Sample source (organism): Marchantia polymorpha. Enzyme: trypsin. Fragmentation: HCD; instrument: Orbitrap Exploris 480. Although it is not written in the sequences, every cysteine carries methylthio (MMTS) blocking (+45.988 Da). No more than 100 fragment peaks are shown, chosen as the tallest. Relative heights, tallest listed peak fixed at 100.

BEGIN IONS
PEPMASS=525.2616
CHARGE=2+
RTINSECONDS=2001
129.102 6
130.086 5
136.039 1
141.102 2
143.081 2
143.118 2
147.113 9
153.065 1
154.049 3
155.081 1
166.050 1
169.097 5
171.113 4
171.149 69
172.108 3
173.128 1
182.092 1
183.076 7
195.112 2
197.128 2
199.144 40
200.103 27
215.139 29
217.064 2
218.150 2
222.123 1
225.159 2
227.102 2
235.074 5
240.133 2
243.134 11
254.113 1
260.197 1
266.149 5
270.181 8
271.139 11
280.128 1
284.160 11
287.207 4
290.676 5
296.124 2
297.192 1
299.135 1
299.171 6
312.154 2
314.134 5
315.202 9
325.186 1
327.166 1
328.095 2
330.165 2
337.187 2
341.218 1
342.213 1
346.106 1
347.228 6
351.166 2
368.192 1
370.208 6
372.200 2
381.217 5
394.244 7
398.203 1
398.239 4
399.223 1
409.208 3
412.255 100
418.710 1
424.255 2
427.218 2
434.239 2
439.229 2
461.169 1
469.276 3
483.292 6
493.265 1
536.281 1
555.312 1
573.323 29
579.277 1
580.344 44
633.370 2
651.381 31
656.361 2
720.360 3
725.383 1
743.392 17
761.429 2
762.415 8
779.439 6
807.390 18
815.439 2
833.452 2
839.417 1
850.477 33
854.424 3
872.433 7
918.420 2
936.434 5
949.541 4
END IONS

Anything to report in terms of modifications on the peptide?
Yes, oxidation on M4.

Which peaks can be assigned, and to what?
mz,ion
147.113,y1
260.197,y2
347.228,y3
573.323,y5
720.360,y6
807.390,y7
936.434,y8
243.134,b2
330.165,b3
129.102,y1-H2O
130.086,y1-NH3
555.312,y5-H2O
656.361,y6-CH4SO
743.392,y7-CH4SO
872.433,y8-CH4SO
918.420,y8-H2O
312.154,b3-H2O
839.417,b8-CH4SO
215.139,a2
493.265,prec-CH4SO²⁺

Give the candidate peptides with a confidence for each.
LESM(ox)PESIK - secure
Likely interfering peptide: VVAQAPAPPAK/2 at m/z 524.81, with b2 199.144, y2 218.150, b3 270.181, y3 315.202, b4 398.239, y4 412.255, b5 469.276, y5 483.292, y6 580.344, y7 651.381, y8 779.439, y9 850.477, y10 949.541